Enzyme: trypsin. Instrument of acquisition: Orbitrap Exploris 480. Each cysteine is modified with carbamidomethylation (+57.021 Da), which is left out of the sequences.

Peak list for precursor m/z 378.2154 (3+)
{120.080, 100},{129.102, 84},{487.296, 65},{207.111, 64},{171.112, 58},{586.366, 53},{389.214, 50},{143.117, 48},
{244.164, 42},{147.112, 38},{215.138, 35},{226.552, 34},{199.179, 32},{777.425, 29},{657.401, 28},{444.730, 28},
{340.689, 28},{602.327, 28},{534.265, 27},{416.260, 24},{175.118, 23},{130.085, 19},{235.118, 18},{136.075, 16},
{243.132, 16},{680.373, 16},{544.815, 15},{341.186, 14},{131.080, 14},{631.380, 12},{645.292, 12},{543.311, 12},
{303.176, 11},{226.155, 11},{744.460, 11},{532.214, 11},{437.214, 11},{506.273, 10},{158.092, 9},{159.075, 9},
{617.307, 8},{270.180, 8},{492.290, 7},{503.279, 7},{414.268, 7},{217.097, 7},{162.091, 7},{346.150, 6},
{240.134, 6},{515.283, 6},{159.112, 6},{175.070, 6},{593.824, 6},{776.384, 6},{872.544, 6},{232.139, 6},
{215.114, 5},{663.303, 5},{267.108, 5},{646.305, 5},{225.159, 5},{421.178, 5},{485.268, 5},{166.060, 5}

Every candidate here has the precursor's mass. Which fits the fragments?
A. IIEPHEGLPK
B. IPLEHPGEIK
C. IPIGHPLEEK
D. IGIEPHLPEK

Option A.

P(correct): 99%
Fragment annotation: y1-H2O+ 129.102 | y1-NH3+ 130.085 | y1+ 147.112 | a2+ 199.179 | y2-H2O+ 226.155 | y2+ 244.164 | y6++ 340.689 | y7++ 389.214 | y4+ 414.268 | internal PHEG 421.178 | internal HEGL 437.214 | y8-H2O++ 444.730 | internal PHEGL 534.265 | y5+ 543.311 | y6+ 680.373 | b7+ 776.384 | y7+ 777.425
Another precursor seems to contribute: VAVALAGR [z=2] - b2+ 171.112 | y1+ 175.118 | y2+ 232.139 | b3+ 270.180 | y3+ 303.176 | y4+ 416.260 | y5+ 487.296 | y6+ 586.366 | y7+ 657.401